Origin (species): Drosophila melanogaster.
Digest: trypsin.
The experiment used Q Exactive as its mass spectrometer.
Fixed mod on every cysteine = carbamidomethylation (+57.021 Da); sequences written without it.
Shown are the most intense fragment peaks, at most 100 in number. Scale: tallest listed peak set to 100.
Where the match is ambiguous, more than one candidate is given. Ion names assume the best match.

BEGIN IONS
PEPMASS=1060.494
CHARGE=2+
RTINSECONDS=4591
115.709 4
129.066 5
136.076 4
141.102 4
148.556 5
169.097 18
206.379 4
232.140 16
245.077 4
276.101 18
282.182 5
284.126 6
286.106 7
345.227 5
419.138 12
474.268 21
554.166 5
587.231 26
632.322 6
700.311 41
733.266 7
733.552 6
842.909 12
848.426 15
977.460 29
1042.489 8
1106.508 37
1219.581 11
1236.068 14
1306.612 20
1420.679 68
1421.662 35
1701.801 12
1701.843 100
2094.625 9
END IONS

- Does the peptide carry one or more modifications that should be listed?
  Nope.

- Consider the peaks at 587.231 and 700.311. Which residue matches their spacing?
  The difference is 113.080, which corresponds to leucine or isoleucine (L/I), residue mass 113.084.

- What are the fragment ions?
  232.140 [y2], 345.227 [y3], 474.268 [y4], 848.426 [y7], 977.460 [y8], 1106.508 [y9], 1219.581 [y10], 1306.612 [y11], 1420.679 [y12], 1701.843 [y15], 419.138 [b4], 587.231 [b6], 700.311 [b7], 842.909 [y15-NH3 2+], 286.106 [b3-H2O], 141.102 [PA-CO internal], 169.097 [PA internal], 245.077 [ED internal], 282.182 [PAI internal]

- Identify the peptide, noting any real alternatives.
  {"SSEDPAINSLEECTLELGR": "99%"}

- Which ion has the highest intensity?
  m/z 1701.843: y15, the last 15 residues (PAINSLEECTLELGR), charge 1+.

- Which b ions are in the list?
  b4, b6 and b7.